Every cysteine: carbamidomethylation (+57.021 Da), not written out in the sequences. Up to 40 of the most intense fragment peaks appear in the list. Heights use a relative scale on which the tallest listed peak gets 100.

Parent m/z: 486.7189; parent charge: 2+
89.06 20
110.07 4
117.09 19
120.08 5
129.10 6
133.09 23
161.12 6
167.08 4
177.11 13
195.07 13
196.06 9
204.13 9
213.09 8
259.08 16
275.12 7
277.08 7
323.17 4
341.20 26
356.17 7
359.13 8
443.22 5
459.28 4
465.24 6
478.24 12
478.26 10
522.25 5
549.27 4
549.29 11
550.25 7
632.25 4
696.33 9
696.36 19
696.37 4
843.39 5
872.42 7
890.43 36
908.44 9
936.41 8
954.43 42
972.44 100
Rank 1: EM(ox)FAHHGK (0.99)
Calculated monoisotopic mass: 971.4283 Da
Explained intensity: 44%
Backbone bonds with an ion: 6 of 7
Source protein: Urease subunit beta (ureB, P69996)
Protein positions: 477-484
Species: Helicobacter pylori
Measured neutral mass: 971.423 Da
Peaks accounted for: 204.13 is y2, 341.20 is y3, 478.26 is y4, 549.29 is y5, 696.36 is y6, 843.39 is y7, 277.08 is b2, 632.25 is b5, 129.10 is y1-H2O, 213.09 is b2-CH4SO, 259.08 is b2-H2O, 972.44 is p, 110.07 is immonium H, 120.08 is immonium F

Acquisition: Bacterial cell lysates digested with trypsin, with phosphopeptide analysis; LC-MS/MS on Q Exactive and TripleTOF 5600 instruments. For digestion, trypsin was used.